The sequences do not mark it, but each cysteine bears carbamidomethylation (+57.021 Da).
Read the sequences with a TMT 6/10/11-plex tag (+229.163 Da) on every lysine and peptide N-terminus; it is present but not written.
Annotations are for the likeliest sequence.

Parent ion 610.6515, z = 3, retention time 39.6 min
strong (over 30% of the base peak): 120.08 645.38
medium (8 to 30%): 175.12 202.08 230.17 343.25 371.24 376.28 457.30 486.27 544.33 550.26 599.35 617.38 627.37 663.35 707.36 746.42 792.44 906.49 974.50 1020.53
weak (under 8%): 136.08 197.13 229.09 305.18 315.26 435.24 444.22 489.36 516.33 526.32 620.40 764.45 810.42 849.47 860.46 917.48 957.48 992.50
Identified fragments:
y1+ +R 175.12
y3+ +M[Oxidation]L 435.24
y4+ +D 550.26
y5+ +I 663.35
y6+ +F 810.42
b1+ +I 343.25
b2+ +N 457.30
b3+ +S 544.33
b4+ +T 645.38
b5+ +F 792.44
b6+ +G 849.47
b7+ +G 906.49
b8+ +N 1020.53
y3-CH4SO+ 371.24
y4-CH4SO+ 486.27
y5-CH4SO+ 599.35
y6-CH4SO+ 746.42
y7-CH4SO+ 860.46
y8-CH4SO+ 917.48
y9-CH4SO+ 974.50
b3-H2O+ 526.32
b4-H2O+ 627.37
a1+ 315.26
a3+ 516.33
a4+ 617.38
a5+ 764.45
int GGN 229.09
imm. F 120.08
tag ion 230.17
Suggested sequence: INSTFGGNFIDM[Oxidation]LR - very high, 99%
Modifications: oxidation on M12; Elemental formula: C78[13C]4H129N20[15N]O24S; Calculated mass: 1828.9345 Da; Error: -1.0 ppm; Share of listed intensity explained: 84%; Bonds covered: 12 of 13; Precursor neutral mass: 1828.933 Da

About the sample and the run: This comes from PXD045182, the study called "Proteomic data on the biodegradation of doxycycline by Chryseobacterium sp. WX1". Species of origin: Chryseobacterium sp. P567. Experimental condition: strain: WX1; material: cells; time: 24 h; medium: doxycycline degradation medium. The digest was prepared with trypsin. Tandem mass spectra were obtained on Orbitrap Exploris 480 by means of HCD fragmentation.